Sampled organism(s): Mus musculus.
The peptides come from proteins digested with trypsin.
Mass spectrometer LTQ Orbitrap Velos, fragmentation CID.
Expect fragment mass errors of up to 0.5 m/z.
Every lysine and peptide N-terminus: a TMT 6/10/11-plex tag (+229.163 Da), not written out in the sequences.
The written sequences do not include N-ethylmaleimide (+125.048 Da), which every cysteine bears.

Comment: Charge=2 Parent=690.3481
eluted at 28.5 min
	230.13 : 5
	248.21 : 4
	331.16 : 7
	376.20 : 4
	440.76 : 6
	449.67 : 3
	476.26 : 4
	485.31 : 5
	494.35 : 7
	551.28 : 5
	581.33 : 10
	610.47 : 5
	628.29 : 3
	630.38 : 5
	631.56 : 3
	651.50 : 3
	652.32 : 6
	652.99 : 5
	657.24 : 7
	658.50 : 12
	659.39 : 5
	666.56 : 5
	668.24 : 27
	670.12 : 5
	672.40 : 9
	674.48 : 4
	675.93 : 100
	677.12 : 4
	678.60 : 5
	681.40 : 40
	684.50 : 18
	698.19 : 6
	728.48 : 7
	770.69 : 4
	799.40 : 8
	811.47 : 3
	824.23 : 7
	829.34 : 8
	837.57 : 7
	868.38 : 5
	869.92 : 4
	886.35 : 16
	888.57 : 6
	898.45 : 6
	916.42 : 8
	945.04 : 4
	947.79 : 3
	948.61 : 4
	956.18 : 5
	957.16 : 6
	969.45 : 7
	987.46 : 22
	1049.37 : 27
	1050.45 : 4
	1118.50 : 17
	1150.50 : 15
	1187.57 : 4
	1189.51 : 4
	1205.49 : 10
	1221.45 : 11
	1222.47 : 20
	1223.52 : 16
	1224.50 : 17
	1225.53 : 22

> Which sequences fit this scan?
1) TYSFTSAMSR	very strong

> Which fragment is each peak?
681.40 [parent-H2O++] | 1049.37 [y(9)] | 987.46 [b(7)] | 1118.50 [b(8)] | 886.35 [y(8)] | 1205.49 [b(9)] | 581.33 [b(3)] | 916.42 [b(6)] | 799.40 [y(7)] | 829.34 [b(5)] | 331.16 [b(1)] | 728.48 [b(4)] | 494.35 [b(2)] | 969.45 [b(7)-H2O] | 898.45 [b(6)-H2O] | 652.32 [y(6)] | 551.28 [y(5)] | 868.38 [y(8)-H2O] | 1187.57 [b(9)-H2O] | 476.26 [b(2)-H2O] | 376.20 [y(3)-NH3] | 1050.45 [y(9) isotope] | 811.47 [b(5)-H2O]